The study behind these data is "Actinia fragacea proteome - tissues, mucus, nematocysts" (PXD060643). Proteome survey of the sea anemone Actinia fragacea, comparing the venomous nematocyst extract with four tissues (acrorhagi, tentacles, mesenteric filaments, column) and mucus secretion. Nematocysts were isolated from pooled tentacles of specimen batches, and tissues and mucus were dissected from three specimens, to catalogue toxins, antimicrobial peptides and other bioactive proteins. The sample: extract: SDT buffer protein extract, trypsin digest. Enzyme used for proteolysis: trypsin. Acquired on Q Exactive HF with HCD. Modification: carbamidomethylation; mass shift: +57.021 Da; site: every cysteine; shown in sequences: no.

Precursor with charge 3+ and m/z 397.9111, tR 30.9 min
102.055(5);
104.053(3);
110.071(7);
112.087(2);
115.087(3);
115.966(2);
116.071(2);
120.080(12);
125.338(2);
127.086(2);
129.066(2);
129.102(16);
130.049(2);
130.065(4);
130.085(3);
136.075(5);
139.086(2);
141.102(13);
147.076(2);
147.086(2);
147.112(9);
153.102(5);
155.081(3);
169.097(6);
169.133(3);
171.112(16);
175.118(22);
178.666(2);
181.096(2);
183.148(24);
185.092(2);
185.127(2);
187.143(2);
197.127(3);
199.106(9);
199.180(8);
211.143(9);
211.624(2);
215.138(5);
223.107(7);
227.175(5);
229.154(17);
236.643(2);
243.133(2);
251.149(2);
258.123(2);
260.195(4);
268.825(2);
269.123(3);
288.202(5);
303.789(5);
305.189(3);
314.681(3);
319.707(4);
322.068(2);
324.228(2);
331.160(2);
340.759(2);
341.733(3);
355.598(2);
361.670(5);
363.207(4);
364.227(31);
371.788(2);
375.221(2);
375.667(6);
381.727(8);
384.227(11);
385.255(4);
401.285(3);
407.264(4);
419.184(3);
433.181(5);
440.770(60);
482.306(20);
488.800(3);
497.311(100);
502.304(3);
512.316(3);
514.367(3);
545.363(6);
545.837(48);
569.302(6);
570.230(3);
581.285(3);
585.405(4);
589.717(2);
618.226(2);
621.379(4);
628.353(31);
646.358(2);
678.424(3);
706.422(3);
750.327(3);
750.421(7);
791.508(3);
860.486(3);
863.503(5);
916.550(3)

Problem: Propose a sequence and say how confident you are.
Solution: TPLLERPPLR
Certainty: 99%

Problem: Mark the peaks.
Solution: y8(2+) 497.311, y7(2+) 440.770, y9(2+) 545.837, y9(3+) 364.227, int(PL-CO) 183.148, y1 175.118, y4 482.306, a2 171.112, y6(2+) 384.227, int(PL) 211.143, b2 199.106, int(LL-CO) 199.180, y6-NH3 750.421, y7-NH3 863.503, imm. E 102.055, int(LL) 227.175, int(LE-CO) 215.138, y2 288.202, y5(2+) 319.707, y3 385.255, y5-NH3 621.379, b4-H2O 407.264, int(PLLERP) 706.422, int(LLER) 512.316, y8-NH3(2+) 488.800, imm. R-NH3 112.087, int(LE) 243.133, b2-H2O 181.096, y6-H2O(2+) 375.221, int(PLL) 324.228